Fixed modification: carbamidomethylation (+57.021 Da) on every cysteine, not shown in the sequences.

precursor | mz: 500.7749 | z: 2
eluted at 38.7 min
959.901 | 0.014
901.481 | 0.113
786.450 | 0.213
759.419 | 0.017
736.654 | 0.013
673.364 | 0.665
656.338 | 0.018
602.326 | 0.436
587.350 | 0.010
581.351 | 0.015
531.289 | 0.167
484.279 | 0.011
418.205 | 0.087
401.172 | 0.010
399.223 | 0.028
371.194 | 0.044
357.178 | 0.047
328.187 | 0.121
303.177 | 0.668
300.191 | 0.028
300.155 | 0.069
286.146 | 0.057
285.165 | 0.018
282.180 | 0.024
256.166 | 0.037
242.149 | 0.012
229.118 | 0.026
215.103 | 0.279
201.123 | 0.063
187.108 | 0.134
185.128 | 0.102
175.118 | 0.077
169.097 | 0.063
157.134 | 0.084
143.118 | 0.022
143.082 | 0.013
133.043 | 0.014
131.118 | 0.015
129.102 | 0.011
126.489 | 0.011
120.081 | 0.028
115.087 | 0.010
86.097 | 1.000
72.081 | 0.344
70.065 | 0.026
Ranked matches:
* VDIAALDQR 0.99
Mods: none
Molecular formula: C42H73N13O15
Monoisotopic mass: 999.5349 Da
Precursor mass error: +0.3 ppm
Explained intensity: 93%
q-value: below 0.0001
Protein match: Pep3/Vps18/deep orange domain-containing protein (SMACR_05357, A0A8S8ZDY3)
Taxon: Sordaria macrospora
Neutral mass: 999.535 Da
Order not fixed by the main ion series: none
Assigned peaks:
72.081,Imm-V
86.097,Imm-L/I
115.087,int(AA-CO)
143.082,int(AA)
157.134,int(IA-CO)
175.118,y1
185.128,int(IA)
187.108,a2
201.123,int(DI-CO)
215.103,b2
229.118,int(DI)
256.166,int(IAA)
285.165,y2-H2O
300.155,int(DIA)
300.191,a3
303.177,y2
328.187,b3
357.178,int(LDQ)
371.194,int(DIAA)
399.223,b4
418.205,y3
531.289,y4
602.326,y5
656.338,y6-NH3
673.364,y6
786.450,y7
901.481,y8

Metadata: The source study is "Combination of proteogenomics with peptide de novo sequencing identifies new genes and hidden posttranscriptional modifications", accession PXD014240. This one is from Sordaria macrospora. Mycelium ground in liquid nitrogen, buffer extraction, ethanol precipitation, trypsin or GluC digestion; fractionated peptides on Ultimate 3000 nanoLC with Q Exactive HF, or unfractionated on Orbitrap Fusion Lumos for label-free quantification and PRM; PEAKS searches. Sample details: strain: R19027 (wild type); genotype: wild type; genome: PRJNA391581; material: mycelium; time: 7 days; medium: BMM liquid medium; method: trypsin digestion, pH 8. Enzymatic digestion was performed using trypsin.